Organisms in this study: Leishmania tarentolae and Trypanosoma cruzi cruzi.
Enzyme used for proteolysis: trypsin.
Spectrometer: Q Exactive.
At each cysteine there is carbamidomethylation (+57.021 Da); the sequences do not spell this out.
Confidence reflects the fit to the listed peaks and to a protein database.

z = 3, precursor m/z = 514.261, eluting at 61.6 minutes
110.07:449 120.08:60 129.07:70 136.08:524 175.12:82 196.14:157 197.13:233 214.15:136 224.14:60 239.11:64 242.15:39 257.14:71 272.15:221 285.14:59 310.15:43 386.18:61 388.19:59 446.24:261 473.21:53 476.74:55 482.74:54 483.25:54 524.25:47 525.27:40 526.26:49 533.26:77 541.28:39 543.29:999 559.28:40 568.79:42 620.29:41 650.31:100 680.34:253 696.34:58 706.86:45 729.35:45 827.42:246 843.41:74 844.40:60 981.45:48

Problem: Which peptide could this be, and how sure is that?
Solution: QLYATHFHPPSSR
ID confidence: 99%

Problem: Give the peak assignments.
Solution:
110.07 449 immonium H
120.08 60 immonium F
129.07 70 n/a
136.08 524 immonium Y
175.12 82 y1
196.14 157 n/a
197.13 233 n/a
214.15 136 a2
224.14 60 b2-H2O
239.11 64 internal TH
242.15 39 b2
257.14 71 internal HF-CO
272.15 221 y5²⁺
285.14 59 internal HF
310.15 43 internal ATH
386.18 61 internal THF
388.19 59 b3-NH3
446.24 261 y4
473.21 53 internal YATH
476.74 55 n/a
482.74 54 y8²⁺
483.25 54 n/a
524.25 47 y9-H2O²⁺
525.27 40 y5-H2O
526.26 49 y5-NH3
533.26 77 y9²⁺
541.28 39 n/a
543.29 999 y5
559.28 40 b5-H2O
568.79 42 y10²⁺
620.29 41 n/a
650.31 100 y11²⁺
680.34 253 y6
696.34 58 b6-H2O
706.86 45 y12²⁺
729.35 45 n/a
827.42 246 y7
843.41 74 b7-H2O
844.40 60 b7-NH3
981.45 48 b8-NH3

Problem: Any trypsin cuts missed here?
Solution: None.

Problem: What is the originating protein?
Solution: Uncharacterized protein (C3747_211g30, A0A2V2VUA8, Trypanosoma cruzi), residues 139 to 151; it is shared, with other genes numbering 1.

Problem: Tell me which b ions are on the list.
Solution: b2.